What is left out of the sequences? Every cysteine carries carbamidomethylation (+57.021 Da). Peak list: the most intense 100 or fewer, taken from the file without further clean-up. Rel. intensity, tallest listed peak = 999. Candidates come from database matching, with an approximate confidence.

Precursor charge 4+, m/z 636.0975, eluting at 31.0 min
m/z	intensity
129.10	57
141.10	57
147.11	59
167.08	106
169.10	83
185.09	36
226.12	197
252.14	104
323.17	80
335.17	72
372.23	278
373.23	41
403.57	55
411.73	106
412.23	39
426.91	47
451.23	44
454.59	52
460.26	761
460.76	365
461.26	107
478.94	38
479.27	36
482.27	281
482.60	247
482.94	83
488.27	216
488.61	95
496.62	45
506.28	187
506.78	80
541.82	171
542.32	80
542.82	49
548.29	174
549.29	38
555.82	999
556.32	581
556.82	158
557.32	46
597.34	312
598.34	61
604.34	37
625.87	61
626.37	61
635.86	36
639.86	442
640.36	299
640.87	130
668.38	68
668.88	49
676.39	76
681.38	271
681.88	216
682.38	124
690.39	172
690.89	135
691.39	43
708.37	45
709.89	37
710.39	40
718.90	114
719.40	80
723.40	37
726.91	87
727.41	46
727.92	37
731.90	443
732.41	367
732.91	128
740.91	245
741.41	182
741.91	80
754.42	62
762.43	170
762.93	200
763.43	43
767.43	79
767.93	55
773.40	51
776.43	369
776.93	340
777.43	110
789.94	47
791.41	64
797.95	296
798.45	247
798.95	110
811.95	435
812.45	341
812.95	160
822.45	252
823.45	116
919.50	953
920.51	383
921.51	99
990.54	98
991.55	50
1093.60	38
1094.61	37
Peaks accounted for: 147.11 [y1], 372.23 [y3], 597.34 [y5], 822.45 [y7], 411.73 [y7^2+], 919.50 [y8], 460.26 [y8^2+], 990.54 [y9], 506.28 [b9^2+], 555.82 [b10^2+], 604.34 [b11^2+], 639.86 [b12^2+], 426.91 [b12^3+], 690.39 [b13^2+], 740.91 [b14^2+], 776.43 [b15^2+], 811.95 [b16^2+], 681.38 [b20^3+], 129.10 [y1-H2O], 708.37 [y6-NH3], 1093.60 [b10-NH3], 731.90 [b14-H2O^2+], 767.43 [b15-H2O^2+], 141.10 [PA-CO internal], 169.10 [PA internal], 226.12 [QP internal], 323.17 [PPQ internal], 451.23 [PQPQ internal], 548.29 [PPQPQ internal], 373.23 [y3 M+1], 412.23 [y7^2+ M+1], 460.76 [y8^2+ M+1], 461.26 [y8^2+ M+2], 506.78 [b9^2+ M+1], 549.29 [PPQPQ internal M+1], 556.32 [b10^2+ M+1], 556.82 [b10^2+ M+2], 557.32 [b10^2+ M+3], 598.34 [y5 M+1], 640.36 [b12^2+ M+1], 640.87 [b12^2+ M+2], 690.89 [b13^2+ M+1], 691.39 [b13^2+ M+2], 732.41 [b14-H2O^2+ M+1], 732.91 [b14-H2O^2+ M+2], 741.41 [b14^2+ M+1], 741.91 [b14^2+ M+2], 767.93 [b15-H2O^2+ M+1], 776.93 [b15^2+ M+1], 777.43 [b15^2+ M+2], 812.45 [b16^2+ M+1], 812.95 [b16^2+ M+2], 823.45 [y7 M+1], 920.51 [y8 M+1], 921.51 [y8 M+2], 991.55 [y9 M+1], 1094.61 [b10-NH3 M+1]
Call: RRQPVPGGYVPATTAAPPQPQPQK - 0.99
Chemical formula: C113H181N35O32
Calculated monoisotopic mass: 2540.3612 Da
Error: -0.1 ppm
Backbone bonds with an ion: 13 of 23
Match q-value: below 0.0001
Source protein: Cyclin-T-like (LOC113504303, A0A7E5WQB7)
Location: 304-327
Taxon: Trichoplusia ni

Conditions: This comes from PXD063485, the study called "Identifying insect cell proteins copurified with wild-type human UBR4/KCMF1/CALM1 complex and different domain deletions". The sample was taken from Trichoplusia ni. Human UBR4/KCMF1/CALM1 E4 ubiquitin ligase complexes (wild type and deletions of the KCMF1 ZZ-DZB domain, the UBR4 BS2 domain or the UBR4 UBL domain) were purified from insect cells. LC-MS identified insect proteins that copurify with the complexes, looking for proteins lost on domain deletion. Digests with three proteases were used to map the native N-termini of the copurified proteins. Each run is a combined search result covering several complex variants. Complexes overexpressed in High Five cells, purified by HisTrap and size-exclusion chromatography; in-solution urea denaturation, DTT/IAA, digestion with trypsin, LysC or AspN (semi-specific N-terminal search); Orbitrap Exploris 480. Experimental condition: strain: High Five cells; material: purified recombinant human UBR4/KCMF1/CALM1 complex with copurified insect proteins; extract: HisTrap affinity and size-exclusion purification. The protein sample was treated with trypsin for digestion. Precursors were fragmented using HCD; instrument: Orbitrap Exploris 480.